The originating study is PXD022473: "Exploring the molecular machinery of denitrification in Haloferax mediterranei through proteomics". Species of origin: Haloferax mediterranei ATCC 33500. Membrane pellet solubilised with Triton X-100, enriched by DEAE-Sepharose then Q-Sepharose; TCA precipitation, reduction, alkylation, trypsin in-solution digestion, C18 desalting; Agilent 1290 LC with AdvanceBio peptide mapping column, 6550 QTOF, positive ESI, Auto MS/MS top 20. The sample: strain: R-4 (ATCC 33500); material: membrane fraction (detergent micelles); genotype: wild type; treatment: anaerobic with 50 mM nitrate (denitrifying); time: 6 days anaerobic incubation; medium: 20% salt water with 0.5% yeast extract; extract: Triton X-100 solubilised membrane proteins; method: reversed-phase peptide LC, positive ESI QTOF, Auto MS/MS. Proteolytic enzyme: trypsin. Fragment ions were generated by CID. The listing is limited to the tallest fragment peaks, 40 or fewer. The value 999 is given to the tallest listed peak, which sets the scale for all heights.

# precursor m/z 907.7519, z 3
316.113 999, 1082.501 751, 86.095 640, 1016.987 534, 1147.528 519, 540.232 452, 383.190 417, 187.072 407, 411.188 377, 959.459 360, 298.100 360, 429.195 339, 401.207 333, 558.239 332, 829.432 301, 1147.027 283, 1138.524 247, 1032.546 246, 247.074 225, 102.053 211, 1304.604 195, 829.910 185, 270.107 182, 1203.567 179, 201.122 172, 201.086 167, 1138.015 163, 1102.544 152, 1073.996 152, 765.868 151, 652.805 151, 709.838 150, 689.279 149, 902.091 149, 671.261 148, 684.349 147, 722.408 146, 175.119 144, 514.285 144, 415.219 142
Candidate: EGEIEMDMQQILSDEEVNDKNVR, probability 0.90
PTMs: none
Chemical formula: C110H181N31O45S2
Monoisotopic mass: 2720.2269 Da
Bond coverage: 10 of 22
From protein: (2Fe-2S)-binding protein (fdx, I3R8W4)
Residues: 78-100
Species: Haloferax mediterranei
Stretches of unproven order: E1-G2, M8-Q9, Q10-L12, S13-D14, E15-V22
Fragment ions:
b(3) 316.113
y(18)(2+) 1082.501
imm. L/I 86.095
y(17)(2+) 1016.987
y(19)(2+) M+1 1147.528
b(5)-18 540.232
b(2) 187.072
b(4)-18 411.188
y(16)(2+) 959.459
b(3)-18 298.100
b(4) 429.195
b(5) 558.239
y(19)(2+) 1147.027
y(19)-17(2+) 1138.524
int(MD) 247.074
a(1) 102.053
y(11) 1304.604
y(14)(2+) 829.910
y(20)(2+) 1203.567
int(LS) 201.122
y(19)-18(2+) 1138.015
y(9) 1102.544
y(18)-17(2+) 1073.996
y(11)(2+) 652.805
b(6) 689.279
b(6)-18 671.261
y(1) 175.119